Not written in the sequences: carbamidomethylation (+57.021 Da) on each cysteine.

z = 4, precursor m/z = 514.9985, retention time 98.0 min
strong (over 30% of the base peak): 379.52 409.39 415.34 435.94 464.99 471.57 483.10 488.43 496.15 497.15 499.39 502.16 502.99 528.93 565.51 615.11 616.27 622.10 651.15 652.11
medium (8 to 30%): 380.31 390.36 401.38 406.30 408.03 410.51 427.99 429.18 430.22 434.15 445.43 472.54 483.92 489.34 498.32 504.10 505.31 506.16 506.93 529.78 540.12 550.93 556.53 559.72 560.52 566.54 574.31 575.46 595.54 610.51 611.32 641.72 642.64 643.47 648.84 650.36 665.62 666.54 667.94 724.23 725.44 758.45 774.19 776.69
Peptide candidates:
1. DHGETAFAVYDKFSVGDAK	99%
Mods: none; Theoretical neutral mass: 2055.9538 Da; Error: +5.4 ppm; Intensity explained: 21%; Cleavages seen: 7 of 18; Source protein: Tenascin (TNC, P24821); Neutral mass: 2055.965 Da
Annotation: y4 (390.36), b8(2+) (415.34), b9(2+) (464.99), b5 (540.12), y10(2+) (565.51), b6 (611.32), y11(2+) (615.11), y12(2+) (650.36), b12(2+) (667.94), b7 (758.45)

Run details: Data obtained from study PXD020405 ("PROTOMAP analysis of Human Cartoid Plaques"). Derived from Homo sapiens. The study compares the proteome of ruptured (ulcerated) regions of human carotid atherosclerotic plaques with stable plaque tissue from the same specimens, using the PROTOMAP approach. Recorded for this sample: material: carotid atherosclerotic plaque tissue; clinical group: carotid atherosclerosis; method: SDS-PAGE in-gel tryptic digest, label-free LC-MS/MS; fraction: gel band 5. The protein sample was treated with trypsin for digestion. Dissociation method: CID. The fragment scans are low resolution (about ±0.5 m/z).